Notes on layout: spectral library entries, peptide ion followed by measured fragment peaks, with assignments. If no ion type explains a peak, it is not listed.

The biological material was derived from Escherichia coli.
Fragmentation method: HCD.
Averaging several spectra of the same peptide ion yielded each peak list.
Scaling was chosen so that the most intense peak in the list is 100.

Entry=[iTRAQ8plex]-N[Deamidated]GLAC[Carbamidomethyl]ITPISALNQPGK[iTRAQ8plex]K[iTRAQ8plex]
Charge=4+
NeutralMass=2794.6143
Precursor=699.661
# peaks
101.0721; 20.7 <Imm-Q> / 133.0442; 81.8 <Imm-C(cam)> / 298.1785; 23.0 <internal PIS> / 305.2117; 57.7 <tag ion> / 369.2157; 18.6 <internal PISA> / 375.1715; 19.1 <internal C[Carbamidomethyl]IT> / 420.2397; 71.0 <b1+> / 451.3190; 100.0 <y1+>
477.2623; 36.8 <b2+> / 519.3510; 61.6 <y4++> / 562.3515; 17.9 <a3+> / 590.3479; 63.1 <b3+> / 661.3849; 88.3 <b4+> / 775.9807; 34.9 <y9++> / 793.4201; 17.9 <a5+> / 821.4161; 85.2 <b5+>
881.0484; 43.9 <y11++> / 1035.5471; 22.9 <b7+> / 1037.6993; 52.5 <y4+>
$$$$
How sure: 0.99